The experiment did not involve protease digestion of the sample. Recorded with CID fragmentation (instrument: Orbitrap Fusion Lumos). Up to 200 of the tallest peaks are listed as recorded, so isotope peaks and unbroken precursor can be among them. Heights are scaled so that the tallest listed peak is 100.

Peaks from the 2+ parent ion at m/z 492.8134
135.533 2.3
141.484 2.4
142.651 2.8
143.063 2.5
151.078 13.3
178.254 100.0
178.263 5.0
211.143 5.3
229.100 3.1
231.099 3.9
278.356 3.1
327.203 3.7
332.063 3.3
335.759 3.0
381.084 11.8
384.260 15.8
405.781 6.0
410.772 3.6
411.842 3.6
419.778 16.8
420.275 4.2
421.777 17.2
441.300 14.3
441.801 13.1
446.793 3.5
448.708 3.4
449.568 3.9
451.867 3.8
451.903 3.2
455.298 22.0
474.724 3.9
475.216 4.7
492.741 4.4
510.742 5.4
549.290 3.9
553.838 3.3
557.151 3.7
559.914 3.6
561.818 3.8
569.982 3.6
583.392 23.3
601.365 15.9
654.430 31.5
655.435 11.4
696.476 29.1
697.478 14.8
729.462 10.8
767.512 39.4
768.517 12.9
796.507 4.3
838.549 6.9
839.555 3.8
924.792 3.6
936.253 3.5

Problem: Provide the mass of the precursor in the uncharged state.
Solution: 983.612 Da; that is (m/z − 1.00728) times 2.

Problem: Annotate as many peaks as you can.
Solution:
b8: 767.51
b7: 696.48
b6: 583.39
b10(2+): 455.30
y9(2+): 421.78
b9(2+): 419.78
y7: 601.37
b4: 384.26
b7 M+1: 697.48
b8 M+1: 768.52
y8: 729.46
b9: 838.55
b9 M+1: 839.56
ALAA internal: 327.20
b9-H2O(2+): 410.77

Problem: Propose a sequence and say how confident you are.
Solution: AALKKALAAAG
Certainty: secure